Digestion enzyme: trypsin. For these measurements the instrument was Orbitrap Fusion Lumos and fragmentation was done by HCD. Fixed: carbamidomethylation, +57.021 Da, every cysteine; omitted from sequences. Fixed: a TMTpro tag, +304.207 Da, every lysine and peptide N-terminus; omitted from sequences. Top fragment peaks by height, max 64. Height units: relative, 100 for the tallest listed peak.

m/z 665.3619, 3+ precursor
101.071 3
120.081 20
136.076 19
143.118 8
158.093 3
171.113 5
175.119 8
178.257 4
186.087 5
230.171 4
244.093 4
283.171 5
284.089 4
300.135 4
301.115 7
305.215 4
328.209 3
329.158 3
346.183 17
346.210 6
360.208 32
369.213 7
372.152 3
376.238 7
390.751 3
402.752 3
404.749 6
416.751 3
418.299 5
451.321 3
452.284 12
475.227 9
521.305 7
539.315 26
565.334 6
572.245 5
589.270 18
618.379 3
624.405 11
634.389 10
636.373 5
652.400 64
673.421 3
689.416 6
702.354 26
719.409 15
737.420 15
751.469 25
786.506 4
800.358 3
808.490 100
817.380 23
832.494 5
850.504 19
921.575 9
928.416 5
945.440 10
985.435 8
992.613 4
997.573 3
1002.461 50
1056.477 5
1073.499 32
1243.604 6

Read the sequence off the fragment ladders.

Taking the precursor at m/z 665.3619 with its charge of 3+, we get a neutral mass of 1993.064 Da.

y ions read from the C-terminal end; the starting point is water plus a proton (19.018):
y1 175.119: +156.101 = R
y3 346.183: +171.064 = possibly G + N
y4 475.227: +129.044 = E
y5 589.270: +114.043 = N
y6 702.354: +113.084 = L/I
y7 817.380: +115.026 = D
y8 945.440: +128.060 = Q
y9 1002.461: +57.021 = G
y10 1073.499: +71.038 = A
y12 1243.604: +170.105 = possibly A + V, or G + L/I
What is left from the last y ion to MH+: 750.47 = a gap (residues unknown)

b-ion series, N-terminus onward, starting at 1.007 (a proton):
b1 452.284: +451.277 = F with the terminal +304.21
b2 539.315: +87.031 = S
b3 652.400: +113.085 = L/I
b4 751.469: +99.069 = V
b5 808.490: +57.021 = G
b6 921.575: +113.085 = L/I
b7 992.613: +71.038 = A

Combined: FSLVGLAGQDLNE{171.064}R. These steps give only the mass of each gap. Leu and Ile weigh the same, so both are written L.

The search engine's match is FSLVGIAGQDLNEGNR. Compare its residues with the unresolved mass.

GN weighs 171.064, for the gap of 171.064.
The whole peptide comes to 1993.055 Da, against 1993.064 measured.

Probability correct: 99%
Assignments: 175.119 [y1+]; 346.183 [y3+]; 475.227 [y4+]; 589.270 [y5+]; 702.354 [y6+]; 817.380 [y7+]; 945.440 [y8+]; 1002.461 [y9+]; 1073.499 [y10+]; 1243.604 [y12+]; 452.284 [b1+]; 539.315 [b2+]; 652.400 [b3+]; 751.469 [b4+]; 808.490 [b5+]; 921.575 [b6+]; 992.613 [b7+]; 158.093 [y1-NH3+]; 329.158 [y3-NH3+]; 572.245 [y5-NH3+]; 800.358 [y7-NH3+]; 928.416 [y8-NH3+]; 985.435 [y9-NH3+]; 1056.477 [y10-NH3+]; 521.305 [b2-H2O+]; 634.389 [b3-H2O+]; 624.405 [a3+]; 143.118 [internal GI-CO]; 171.113 [internal GI]; 186.087 [internal GQ]; 244.093 [internal QD]; 301.115 [internal GQD]; 372.152 [internal AGQD]; 101.071 [immonium Q]; 120.081 [immonium F]; 305.215 [cleaved tag]